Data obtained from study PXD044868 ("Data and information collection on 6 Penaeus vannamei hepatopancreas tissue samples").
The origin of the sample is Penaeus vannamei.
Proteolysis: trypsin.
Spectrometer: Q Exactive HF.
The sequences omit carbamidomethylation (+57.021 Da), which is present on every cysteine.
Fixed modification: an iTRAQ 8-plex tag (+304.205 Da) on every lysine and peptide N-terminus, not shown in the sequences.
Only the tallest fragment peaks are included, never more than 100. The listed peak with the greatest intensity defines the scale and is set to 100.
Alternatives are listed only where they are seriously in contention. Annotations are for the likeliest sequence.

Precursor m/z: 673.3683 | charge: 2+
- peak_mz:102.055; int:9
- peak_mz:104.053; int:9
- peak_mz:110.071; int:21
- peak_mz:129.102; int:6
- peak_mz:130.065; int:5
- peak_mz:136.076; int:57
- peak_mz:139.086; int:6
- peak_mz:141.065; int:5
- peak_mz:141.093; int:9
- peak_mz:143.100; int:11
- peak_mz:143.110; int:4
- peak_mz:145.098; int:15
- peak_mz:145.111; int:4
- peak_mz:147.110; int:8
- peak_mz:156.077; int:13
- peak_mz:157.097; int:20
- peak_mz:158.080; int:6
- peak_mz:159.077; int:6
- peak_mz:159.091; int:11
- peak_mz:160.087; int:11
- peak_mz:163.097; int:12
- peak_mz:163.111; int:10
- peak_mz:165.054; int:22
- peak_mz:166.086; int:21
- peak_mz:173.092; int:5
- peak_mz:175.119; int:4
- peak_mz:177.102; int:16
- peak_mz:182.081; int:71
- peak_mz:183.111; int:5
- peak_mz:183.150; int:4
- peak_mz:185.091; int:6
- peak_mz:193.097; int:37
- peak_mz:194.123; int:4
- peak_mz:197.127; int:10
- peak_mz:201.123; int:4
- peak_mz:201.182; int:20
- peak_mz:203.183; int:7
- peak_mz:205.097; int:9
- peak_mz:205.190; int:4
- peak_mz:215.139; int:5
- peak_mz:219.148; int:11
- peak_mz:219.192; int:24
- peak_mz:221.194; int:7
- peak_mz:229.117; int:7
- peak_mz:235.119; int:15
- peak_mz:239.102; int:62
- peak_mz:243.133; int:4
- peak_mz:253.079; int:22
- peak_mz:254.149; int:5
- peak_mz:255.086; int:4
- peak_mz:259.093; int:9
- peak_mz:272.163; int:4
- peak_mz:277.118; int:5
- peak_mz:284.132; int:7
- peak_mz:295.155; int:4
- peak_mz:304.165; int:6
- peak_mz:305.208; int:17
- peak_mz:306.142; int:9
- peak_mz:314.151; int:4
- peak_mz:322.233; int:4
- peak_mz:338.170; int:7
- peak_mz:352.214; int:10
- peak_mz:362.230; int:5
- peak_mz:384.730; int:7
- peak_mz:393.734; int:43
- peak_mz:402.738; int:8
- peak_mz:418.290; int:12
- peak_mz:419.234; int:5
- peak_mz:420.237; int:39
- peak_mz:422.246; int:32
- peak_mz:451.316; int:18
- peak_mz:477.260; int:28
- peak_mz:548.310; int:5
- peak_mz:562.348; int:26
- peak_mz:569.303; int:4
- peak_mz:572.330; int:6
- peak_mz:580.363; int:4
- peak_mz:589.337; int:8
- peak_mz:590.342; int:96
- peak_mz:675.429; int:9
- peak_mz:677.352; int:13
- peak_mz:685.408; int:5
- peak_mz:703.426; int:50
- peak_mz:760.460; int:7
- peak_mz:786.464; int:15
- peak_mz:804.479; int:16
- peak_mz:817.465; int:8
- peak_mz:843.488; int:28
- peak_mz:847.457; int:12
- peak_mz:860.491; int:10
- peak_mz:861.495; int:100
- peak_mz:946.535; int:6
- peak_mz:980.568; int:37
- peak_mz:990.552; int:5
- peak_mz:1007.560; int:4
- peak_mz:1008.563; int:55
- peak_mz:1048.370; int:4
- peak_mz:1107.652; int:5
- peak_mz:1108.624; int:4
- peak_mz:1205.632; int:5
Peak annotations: y1 +Y at 182.081, y2 +G at 239.102, y3 +V at 338.170, b1 +D at 420.237, b2 +G at 477.260, b3 +L at 590.342, b4 +L at 703.426, b5 +T at 804.479, b6 +G at 861.495, b7 +F at 1008.563, b3-H2O at 572.330, b5-H2O at 786.464, b6-H2O at 843.488, b7-H2O at 990.552, a3 at 562.348, a4 at 675.429, a7 at 980.568, int. VG-CO at 129.102, int. TG-H2O at 141.065, int. VG at 157.097, int. TG at 159.077, int. GF-CO at 177.102, int. LT-H2O at 197.127, int. GF at 205.097, int. LT at 215.139, int. GFV at 304.165, int. TGF at 306.142, immonium Y at 136.076
Best hit: DGLLTGFVGY
Probability: 99%
Mods: only the fixed ones; Precursor error: -0.9 ppm; Matched intensity: 53%; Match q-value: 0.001; Protein match: type I protein arginine methyltransferase (C7M84_024314, A0A423U1E9); Position in protein: 298-307; Peptide ends: one end was not made by the enzyme